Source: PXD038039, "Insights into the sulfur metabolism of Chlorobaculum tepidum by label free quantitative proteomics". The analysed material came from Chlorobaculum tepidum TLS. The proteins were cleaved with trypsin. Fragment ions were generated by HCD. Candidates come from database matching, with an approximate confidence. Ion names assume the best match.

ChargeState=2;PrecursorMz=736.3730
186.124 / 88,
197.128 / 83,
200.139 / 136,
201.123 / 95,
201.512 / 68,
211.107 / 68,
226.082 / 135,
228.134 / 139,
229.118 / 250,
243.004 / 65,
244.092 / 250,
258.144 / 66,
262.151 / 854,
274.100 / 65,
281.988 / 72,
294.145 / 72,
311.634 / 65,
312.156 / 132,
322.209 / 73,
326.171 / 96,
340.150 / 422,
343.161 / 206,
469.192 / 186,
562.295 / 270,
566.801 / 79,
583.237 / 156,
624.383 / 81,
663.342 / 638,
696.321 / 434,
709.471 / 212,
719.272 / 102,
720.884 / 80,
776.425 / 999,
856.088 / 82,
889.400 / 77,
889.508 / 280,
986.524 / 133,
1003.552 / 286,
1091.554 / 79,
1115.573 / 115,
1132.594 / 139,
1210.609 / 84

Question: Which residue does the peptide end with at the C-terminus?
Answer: R = arginine.

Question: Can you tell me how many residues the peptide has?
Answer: Number of residues: 13.

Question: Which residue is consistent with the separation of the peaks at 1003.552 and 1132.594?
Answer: For a gap of 129.042, the match is glutamate (E), with residue mass 129.043.

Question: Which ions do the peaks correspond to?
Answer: 186.124 int(GK), 200.139 int(NI-CO), 201.123 int(EV-CO), 211.107 int(EV-H2O), 226.082 int(EN-H2O), 228.134 int(NI), 229.118 int(EV), 244.092 int(EN), 262.151 y2, 312.156 a3, 340.150 b3, 343.161 int(VEN), 469.192 b4, 562.295 y5, 566.801 y10²⁺, 583.237 b5, 663.342 y6, 696.321 b6, 776.425 y7, 889.508 y8, 986.524 y9-NH3, 1003.552 y9, 1115.573 y10-NH3, 1132.594 y10

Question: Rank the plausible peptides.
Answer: {"(-17.03)-QEVENILTGKDSR": "99%"}

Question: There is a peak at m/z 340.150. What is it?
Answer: Assignment for m/z 340.150: b3, i.e. the first 3 residues (QEV), charge 1+.

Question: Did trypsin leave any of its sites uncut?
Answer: Count: 1. Location: after K10.